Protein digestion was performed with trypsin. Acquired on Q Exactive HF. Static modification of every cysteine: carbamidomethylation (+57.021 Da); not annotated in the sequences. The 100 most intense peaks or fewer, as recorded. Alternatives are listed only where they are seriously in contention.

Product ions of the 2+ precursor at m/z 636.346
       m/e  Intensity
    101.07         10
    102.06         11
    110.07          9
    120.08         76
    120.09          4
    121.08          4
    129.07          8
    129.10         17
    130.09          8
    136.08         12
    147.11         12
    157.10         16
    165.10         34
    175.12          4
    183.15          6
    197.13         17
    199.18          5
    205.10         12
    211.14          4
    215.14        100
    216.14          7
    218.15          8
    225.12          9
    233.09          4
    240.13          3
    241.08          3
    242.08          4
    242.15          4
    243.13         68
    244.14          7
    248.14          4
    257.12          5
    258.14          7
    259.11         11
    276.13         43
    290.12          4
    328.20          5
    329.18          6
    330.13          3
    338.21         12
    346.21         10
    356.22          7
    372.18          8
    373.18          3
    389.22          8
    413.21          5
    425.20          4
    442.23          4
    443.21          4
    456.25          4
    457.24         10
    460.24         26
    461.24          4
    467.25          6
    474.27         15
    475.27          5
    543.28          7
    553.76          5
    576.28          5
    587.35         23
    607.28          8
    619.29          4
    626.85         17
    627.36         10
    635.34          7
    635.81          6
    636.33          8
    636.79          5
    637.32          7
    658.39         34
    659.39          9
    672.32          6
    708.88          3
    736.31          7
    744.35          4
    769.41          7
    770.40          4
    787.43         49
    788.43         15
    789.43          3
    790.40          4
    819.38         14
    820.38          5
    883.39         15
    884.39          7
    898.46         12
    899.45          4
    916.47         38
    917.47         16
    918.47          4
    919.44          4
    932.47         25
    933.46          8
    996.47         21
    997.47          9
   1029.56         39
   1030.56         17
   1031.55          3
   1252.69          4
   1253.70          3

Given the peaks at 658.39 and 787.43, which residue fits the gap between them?
The gap comes to 129.04. The residue that fits is glutamate (E), residue mass 129.04.

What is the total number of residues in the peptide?
A total of 11 residues.

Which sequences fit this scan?
- EILEEALQQAK: confident, 99%

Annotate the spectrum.
m/z 215.14: a2
m/z 243.13: b2
m/z 787.43: y7
m/z 1029.56: y9
m/z 916.47: y8
m/z 658.39: y6
m/z 587.35: y5
m/z 129.10: y1-H2O
m/z 1030.56: y9 iso1
m/z 917.47: y8 iso1
m/z 788.43: y7 iso1
m/z 474.27: y4
m/z 338.21: b3-H2O
m/z 898.46: y8-H2O
m/z 147.11: y1
m/z 102.06: a1
m/z 457.24: y4-NH3
m/z 346.21: y3
m/z 101.07: immonium Q
m/z 225.12: b2-H2O
m/z 659.39: y6 iso1
m/z 372.18: LEE internal
m/z 218.15: y2
m/z 130.09: y1-NH3
m/z 216.14: a2 iso1
m/z 769.41: y7-H2O
m/z 244.14: b2 iso1
m/z 356.22: b3
m/z 467.25: b4-H2O
m/z 329.18: y3-NH3
m/z 257.12: QQ internal
m/z 328.20: y3-H2O
m/z 475.27: y4 iso1
m/z 443.21: LEEA internal
m/z 456.25: y4-H2O
m/z 442.23: EALQ internal
m/z 242.15: LQ internal
m/z 770.40: y7-NH3
m/z 918.47: y8 iso2
m/z 789.43: y7 iso2
m/z 330.13: EEA internal
m/z 373.18: LEE internal iso1
Further peaks fit a co-eluting peptide: FQLFEM(ox)PSEK [z=2] - b2 276.13, b3 389.22, y4 460.24, y5 607.28, y6 736.31, y7 883.39, y8 996.47